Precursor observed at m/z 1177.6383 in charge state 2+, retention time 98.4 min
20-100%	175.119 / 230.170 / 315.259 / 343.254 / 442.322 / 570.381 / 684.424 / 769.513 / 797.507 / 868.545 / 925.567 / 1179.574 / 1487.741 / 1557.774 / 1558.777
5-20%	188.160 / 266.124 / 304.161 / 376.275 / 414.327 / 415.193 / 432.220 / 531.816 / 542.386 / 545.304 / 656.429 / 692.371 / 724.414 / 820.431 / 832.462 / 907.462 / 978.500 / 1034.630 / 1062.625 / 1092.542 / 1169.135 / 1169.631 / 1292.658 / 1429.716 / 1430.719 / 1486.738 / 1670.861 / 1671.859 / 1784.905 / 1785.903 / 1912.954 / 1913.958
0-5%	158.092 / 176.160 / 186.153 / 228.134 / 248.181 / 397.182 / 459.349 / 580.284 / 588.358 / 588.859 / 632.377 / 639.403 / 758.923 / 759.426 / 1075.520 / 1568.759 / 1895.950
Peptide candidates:
1. [TMT6plex]-LVQNIAGHLSNASQFLQER, probability 0.99
Matched intensity: 93%
Bonds covered: 18 of 18
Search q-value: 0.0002
Protein: Catalase (Cat, P17336)
Location: 460-478
Assignments: 158.092 = y1-NH3+, 175.119 = y1+, 228.134 = VQ internal, 230.170 = cleaved tag, 266.124 = AGH internal, 304.161 = y2+, 315.259 = a1+, 343.254 = b1+, 414.327 = a2+, 415.193 = y3-NH3+, 432.220 = y3+, 442.322 = b2+, 542.386 = a3+, 545.304 = y4+, 570.381 = b3+, 588.358 = b9++, 588.859 = b9++ iso1, 656.429 = a4+, 684.424 = b4+, 692.371 = y5+, 724.414 = b12++, 758.923 = b13-H2O++, 759.426 = b13-H2O++ iso1, 769.513 = a5+, 797.507 = b5+, 820.431 = y6+, 868.545 = b6+, 907.462 = y7+, 925.567 = b7+, 978.500 = y8+, 1034.630 = a8+, 1062.625 = b8+, 1075.520 = y9-NH3+, 1092.542 = y9+, 1169.135 = p-NH3++, 1169.631 = p-NH3++ iso1, 1179.574 = y10+, 1292.658 = y11+, 1429.716 = y12+, 1430.719 = y12+ iso1, 1486.738 = y13+, 1487.741 = y13+ iso1, 1557.774 = y14+, 1558.777 = y14+ iso1, 1670.861 = y15+, 1671.859 = y15+ iso1, 1784.905 = y16+, 1785.903 = y16+ iso1, 1895.950 = y17-NH3+, 1912.954 = y17+, 1913.958 = y17+ iso1

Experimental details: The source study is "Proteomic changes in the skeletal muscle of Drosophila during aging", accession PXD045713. Sample organism: Drosophila melanogaster. The sample: run type: fraction series; strain: w1118; material: thorax (skeletal muscle), male; mixed conditions: age 1 week and 8 weeks; fraction: 13. Protease used: trypsin. Note that the data were acquired on Orbitrap Fusion with HCD fragmentation.